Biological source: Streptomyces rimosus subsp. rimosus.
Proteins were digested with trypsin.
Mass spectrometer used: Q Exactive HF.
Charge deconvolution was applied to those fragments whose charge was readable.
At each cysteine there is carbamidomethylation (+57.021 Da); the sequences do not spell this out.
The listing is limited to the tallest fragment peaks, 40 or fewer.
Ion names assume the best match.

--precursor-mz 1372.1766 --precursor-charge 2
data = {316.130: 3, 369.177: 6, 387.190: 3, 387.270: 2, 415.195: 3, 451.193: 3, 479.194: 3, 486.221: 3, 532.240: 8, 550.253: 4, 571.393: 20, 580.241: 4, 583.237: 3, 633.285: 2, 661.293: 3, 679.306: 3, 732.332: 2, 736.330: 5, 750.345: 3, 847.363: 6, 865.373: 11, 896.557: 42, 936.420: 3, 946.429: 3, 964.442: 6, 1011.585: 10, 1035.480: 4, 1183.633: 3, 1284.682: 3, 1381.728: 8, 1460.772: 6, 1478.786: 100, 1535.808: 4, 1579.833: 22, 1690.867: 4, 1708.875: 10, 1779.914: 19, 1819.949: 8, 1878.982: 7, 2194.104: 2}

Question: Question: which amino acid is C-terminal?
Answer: Arginine, R.

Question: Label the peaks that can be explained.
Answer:
  387.270 y(3) +IVR
  571.393 y(5) +AL
  896.557 y(8) +PLD
  1011.585 y(9) +D
  1183.633 y(11) +GD
  1284.682 y(12) +T
  1381.728 y(13) +P
  1478.786 y(14) +P
  1579.833 y(15) +T
  1708.875 y(16) +E
  1779.914 y(17) +A
  1878.982 y(18) +V
  2194.104 y(20) +WE
  387.190 b(4)
  550.253 b(5) +Y
  736.330 b(6) +W
  865.373 b(7) +E
  964.442 b(8) +V
  1035.480 b(9) +A
  1460.772 y(14)-18
  1690.867 y(16)-18
  369.177 b(4)-18
  532.240 b(5)-18
  847.363 b(7)-18
  946.429 b(8)-18
  316.130 int(WE)
  415.195 int(WEV)
  479.194 int(YWE)
  580.241 int(TYWE)
  583.237 int(PPTGDD)

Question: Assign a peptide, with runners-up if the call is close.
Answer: DAVTYWEVAETPPTGDDPLDALIVR
Assignment confidence: very strong, 99%

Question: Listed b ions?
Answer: b4, b5, b6, b7, b8 and b9.

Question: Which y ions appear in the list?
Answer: y3, y5, y8, y9, y11, y12, y13, y14, y15, y16, y17, y18 and y20.